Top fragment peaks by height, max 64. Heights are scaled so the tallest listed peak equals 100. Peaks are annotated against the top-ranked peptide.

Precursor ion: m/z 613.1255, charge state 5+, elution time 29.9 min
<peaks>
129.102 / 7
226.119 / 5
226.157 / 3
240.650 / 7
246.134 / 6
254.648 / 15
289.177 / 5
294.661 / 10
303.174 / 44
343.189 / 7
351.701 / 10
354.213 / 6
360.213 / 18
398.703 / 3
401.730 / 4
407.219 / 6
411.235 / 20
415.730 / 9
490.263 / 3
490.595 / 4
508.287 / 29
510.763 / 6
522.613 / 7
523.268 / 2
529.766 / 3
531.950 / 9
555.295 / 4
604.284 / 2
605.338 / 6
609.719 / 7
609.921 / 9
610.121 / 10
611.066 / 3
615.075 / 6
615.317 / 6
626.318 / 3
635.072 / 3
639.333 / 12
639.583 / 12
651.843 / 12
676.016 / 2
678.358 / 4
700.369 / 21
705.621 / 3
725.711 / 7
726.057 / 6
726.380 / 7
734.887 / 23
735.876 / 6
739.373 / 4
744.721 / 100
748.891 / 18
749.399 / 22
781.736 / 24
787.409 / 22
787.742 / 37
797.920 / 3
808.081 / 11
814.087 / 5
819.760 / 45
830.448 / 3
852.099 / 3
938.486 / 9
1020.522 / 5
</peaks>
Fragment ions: 744.721 y23(3+) | 819.760 y25(3+) | 303.174 b6(2+) | 787.742 y24(3+) M+1 | 508.287 b5 | 734.887 b15(2+) | 749.399 y15(2+) M+1 | 787.409 y24(3+) | 700.369 y14(2+) | 411.235 b4 | 748.891 y15(2+) | 254.648 b5(2+) | 651.843 y13(2+) | 351.701 b7(2+) | 610.121 precursor-NH3(5+) M+2 | 294.661 b6-NH3(2+) | 415.730 b8(2+) | 531.950 y16(3+) | 609.921 precursor-NH3(5+) M+1 | 938.486 y19(2+) | 343.189 b7-NH3(2+) | 522.613 b16(3+) | 726.380 b15-NH3(2+) | 609.719 precursor-NH3(5+) | 725.711 y22(3+) | 129.102 y1-H2O | 354.213 b3 | 605.338 b6 | 407.219 b8-NH3(2+) | 510.763 y10(2+) | 246.134 b5-NH3(2+) | 226.119 int. PQ | 1020.522 y10 | 490.595 b15(3+) M+1 | 852.099 y26(3+) | 529.766 b11(2+) | 226.157 b2 | 490.263 b15(3+) | 830.448 b8
Top hit: KPQGPPPQGGNKPQGPPPPGKPQGPPPQGDK, 98%
Monoisotopic mass: 3060.5894 Da; Error: +0.6 ppm; Intensity explained: 78%

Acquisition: The sample was obtained from Homo sapiens. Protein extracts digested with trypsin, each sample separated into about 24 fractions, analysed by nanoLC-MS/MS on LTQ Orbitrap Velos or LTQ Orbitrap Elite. Ion dissociation was performed by HCD.